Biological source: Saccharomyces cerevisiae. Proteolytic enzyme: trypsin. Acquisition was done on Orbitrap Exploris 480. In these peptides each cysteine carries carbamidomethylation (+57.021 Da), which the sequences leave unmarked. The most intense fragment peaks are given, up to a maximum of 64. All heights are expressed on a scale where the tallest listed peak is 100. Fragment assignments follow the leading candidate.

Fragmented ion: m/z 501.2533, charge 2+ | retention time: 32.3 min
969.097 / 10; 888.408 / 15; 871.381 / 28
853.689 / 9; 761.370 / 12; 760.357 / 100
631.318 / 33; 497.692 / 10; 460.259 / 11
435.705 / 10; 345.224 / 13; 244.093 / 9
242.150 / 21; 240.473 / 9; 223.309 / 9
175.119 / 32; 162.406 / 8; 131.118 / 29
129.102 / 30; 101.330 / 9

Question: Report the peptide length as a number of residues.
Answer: Residue count: 9.

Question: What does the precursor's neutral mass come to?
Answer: By the relation M = (m/z − 1.00728) × 2, M is 1000.492 Da.

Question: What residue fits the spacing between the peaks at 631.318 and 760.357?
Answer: Peak-to-peak difference 129.039; matches glutamate (E), residue mass 129.043.

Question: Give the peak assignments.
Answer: 175.119: y1; 242.150: b2; 244.093: int. EN; 345.224: y3; 435.705: y8-H2O^2+; 460.259: y4; 631.318: y6; 760.357: y7; 871.381: y8-NH3; 888.408: y8

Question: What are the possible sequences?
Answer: LQENGDAVR
Reliability: high

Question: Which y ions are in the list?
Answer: y1, y3, y4, y6, y7 and y8.

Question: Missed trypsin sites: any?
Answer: It has none.

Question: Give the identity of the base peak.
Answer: m/z 760.357 corresponds to y7, i.e. the last 7 residues (ENGDAVR), charge 1+.

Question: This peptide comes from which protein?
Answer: Proline dehydrogenase, mitochondrial (PUT1, P09368), residues 447 to 455.